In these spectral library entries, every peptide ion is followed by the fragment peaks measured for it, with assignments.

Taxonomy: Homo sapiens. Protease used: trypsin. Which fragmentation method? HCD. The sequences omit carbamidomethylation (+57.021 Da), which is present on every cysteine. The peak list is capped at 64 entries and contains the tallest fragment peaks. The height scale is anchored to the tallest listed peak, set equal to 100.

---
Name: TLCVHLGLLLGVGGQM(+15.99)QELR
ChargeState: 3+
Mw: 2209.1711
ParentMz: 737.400
peak_mz: [101.072,102.056,110.072,119.050,120.081,129.103,130.065,130.087,133.044,136.076,143.118,147.113,157.098,158.093,159.092,171.113,173.129,175.119,177.103,183.149,187.144,197.129,199.181,201.124,205.098,215.139,219.150,227.176,233.165,240.134,242.150,247.146,258.145,276.135,288.203,397.164,417.247,421.259,545.306,583.307,611.298,628.340,630.344,680.356,692.340,724.383,760.434,781.404,793.435,813.422,841.419,853.426,855.429,866.496,870.444,877.421,894.488,934.441,942.478,969.521,1007.575,1026.533,1090.532,1177.681]
ab: [20.5,9.4,51.8,9.5,100.0,90.7,10.8,11.8,12.8,85.6,12.0,16.8,9.6,8.1,28.0,9.7,30.4,52.9,33.8,11.4,42.8,9.2,10.1,18.2,13.6,18.8,8.7,7.9,9.7,10.1,7.3,7.4,10.4,8.1,41.8,8.0,14.1,7.4,20.5,8.6,19.1,18.4,7.8,11.2,23.4,21.5,8.8,33.7,14.9,28.8,8.9,7.7,9.0,16.5,93.6,17.2,58.8,51.1,10.8,10.6,35.2,37.0,16.4,15.9]
ion: ["imm Q","imm E","imm H",null,null,null,null,null,"imm C(cam)",null,null,null,null,"y1-NH3+",null,null,null,"y1+",null,null,"a2+","b2-H2O+",null,null,null,"b2+",null,null,null,null,null,null,null,null,"y2+","CVH internal","y3+","HLGL internal","y4+","a5+","b5+","y5-CH4SO+",null,null,"y5+","b6+",null,"b7+",null,"y7-CH4SO+",null,null,null,"a8+","y8-CH4SO+","y7+","b8+","y8+",null,null,"b9+","y10-CH4SO+","y10+","b11+"]
Est. probability: 99%